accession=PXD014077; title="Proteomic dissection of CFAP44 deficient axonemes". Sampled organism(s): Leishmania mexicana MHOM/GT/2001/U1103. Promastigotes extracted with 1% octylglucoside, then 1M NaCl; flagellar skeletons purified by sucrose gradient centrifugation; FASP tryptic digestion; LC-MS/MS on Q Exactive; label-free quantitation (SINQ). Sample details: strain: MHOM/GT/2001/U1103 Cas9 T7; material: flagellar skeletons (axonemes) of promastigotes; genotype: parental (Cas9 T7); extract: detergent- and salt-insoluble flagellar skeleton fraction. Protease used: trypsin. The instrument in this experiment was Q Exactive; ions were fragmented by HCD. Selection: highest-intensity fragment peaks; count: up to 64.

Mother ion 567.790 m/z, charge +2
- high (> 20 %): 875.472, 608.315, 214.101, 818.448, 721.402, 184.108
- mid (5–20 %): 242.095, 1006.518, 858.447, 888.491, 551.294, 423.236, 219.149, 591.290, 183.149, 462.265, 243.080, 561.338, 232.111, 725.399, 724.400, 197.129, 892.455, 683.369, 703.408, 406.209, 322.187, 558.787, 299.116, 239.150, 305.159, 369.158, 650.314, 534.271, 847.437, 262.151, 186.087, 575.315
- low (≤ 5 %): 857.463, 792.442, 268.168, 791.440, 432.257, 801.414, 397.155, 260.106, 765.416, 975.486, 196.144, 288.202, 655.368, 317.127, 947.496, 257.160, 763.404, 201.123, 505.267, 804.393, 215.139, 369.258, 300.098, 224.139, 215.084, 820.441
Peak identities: {"y2 +FR": 322.187, "y3 +T": 423.236, "y4 +Q": 551.294, "y5 +G": 608.315, "y6 +L": 721.402, "y7 +P": 818.448, "y8 +G": 875.472, "y9 +M": 1006.518, "b2 +QM": 260.106, "b3 +G": 317.127, "y2-NH3": 305.159, "y3-NH3": 406.209, "y4-NH3": 534.271, "y5-NH3": 591.290, "y8-H2O": 857.463, "y8-NH3": 858.447, "b2-H2O": 242.095, "b2-NH3": 243.080, "b3-H2O": 299.116, "b3-NH3": 300.098, "b4-NH3": 397.155, "a2": 232.111, "parent-H2O 2+": 558.787, "GQ internal": 186.087}
Possible peptides:
1. QMGPLGQTFR 99%
Elemental formula: C49H79N15O14S
Calculated mass: 1133.5652 Da
Share of listed intensity explained: 60%
Cleavages seen: 8 of 9
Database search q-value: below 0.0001
Source protein: V-type proton ATPase subunit C (LMXM_18_0560, E9ARJ3)
Location: 31-40
Neutral mass: 1133.565 Da
Order not shown by the fragments: F9-R10